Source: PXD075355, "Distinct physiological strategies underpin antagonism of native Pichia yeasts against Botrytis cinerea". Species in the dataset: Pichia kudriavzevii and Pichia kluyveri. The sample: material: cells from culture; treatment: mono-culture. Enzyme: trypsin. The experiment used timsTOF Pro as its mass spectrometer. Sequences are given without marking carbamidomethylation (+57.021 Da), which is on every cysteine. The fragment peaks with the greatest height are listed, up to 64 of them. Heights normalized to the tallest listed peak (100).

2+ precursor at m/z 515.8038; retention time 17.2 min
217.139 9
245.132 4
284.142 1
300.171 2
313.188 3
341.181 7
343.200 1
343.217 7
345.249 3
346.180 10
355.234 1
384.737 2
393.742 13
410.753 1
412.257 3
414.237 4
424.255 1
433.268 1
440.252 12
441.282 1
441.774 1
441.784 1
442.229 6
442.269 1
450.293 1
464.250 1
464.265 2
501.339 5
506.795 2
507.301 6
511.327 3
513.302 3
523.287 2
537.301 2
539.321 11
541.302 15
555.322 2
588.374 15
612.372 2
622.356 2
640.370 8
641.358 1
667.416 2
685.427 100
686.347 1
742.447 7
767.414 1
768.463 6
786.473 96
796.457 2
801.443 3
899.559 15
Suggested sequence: MITPSGVVVK 99%
Mods: none; Calculated monoisotopic mass: 1029.5893 Da; Share of listed intensity explained: 79%; Measured neutral mass: 1029.593 Da; Specificity: one end was not made by the enzyme
Identified fragments: 217.139: a2 | 245.132: b2 | 341.181: internal PSGV | 343.200: internal SGVV | 343.217: y7++ | 345.249: y3 | 346.180: b3 | 355.234: internal GVVV | 384.737: y8-H2O++ | 393.742: y8++ | 440.252: internal PSGVV | 441.282: y9-H2O++ | 441.774: y9-NH3++ | 441.784: y9-H2O++ isotope | 501.339: y5 | 506.795: precursor-H2O++ | 539.321: internal PSGVVV | 588.374: y6 | 667.416: y7-H2O | 685.427: y7 | 686.347: b7 | 767.414: b8-H2O | 768.463: y8-H2O | 786.473: y8 | 899.559: y9